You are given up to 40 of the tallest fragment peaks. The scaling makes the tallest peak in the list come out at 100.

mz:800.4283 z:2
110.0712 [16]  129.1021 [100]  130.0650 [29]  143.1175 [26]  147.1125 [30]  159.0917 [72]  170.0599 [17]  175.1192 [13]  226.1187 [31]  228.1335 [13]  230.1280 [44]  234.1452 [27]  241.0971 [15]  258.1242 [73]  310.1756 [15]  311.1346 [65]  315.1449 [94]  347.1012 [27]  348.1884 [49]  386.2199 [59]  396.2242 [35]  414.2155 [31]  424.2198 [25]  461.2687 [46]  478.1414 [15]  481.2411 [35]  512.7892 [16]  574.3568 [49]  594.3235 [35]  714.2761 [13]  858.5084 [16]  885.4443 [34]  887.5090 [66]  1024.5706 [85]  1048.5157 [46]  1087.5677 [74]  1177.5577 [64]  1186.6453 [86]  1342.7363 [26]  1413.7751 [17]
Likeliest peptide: WAGVVNDNGIILNSK (prob. 99%)
PTMs: none | Molecular formula: C71H114N20O22 | Calculated mass: 1598.8417 Da | Intensity explained: 55% | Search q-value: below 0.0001 | Source protein: C2H2-type domain-containing protein (NVIE_007500, A0A060HHD7) | Protein's organism: Nitrososphaera viennensis | Order taken from the database: N6-D7, N8-I10
Fragment ions: 129.1021 y1-H2O+; 147.1125 y1+; 159.0917 Imm-W; 228.1335 internal-LN; 230.1280 a2+; 234.1452 y2+; 258.1242 b2+; 315.1449 b3+; 348.1884 y3+; 386.2199 a4+; 414.2155 b4+; 461.2687 y4+; 574.3568 y5+; 858.5084 y8+; 1087.5677 y10+; 1186.6453 y11+; 1342.7363 y13+; 1413.7751 y14+

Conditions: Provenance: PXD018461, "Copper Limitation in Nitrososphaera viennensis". Biological source: Nitrososphaera viennensis EN76. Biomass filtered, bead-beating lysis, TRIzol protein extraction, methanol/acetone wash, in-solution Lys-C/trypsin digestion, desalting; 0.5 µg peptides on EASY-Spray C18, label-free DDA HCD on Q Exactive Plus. The sample: strain: EN76; material: cells; treatment: copper limitation (TETA chelator); time: 13 days; extract: TRIzol protein extract. Digestion of the proteins employed trypsin. Recorded on Q Exactive Plus. Multiply charged fragments may be listed at their singly charged m/z, since the data were charge-deconvoluted.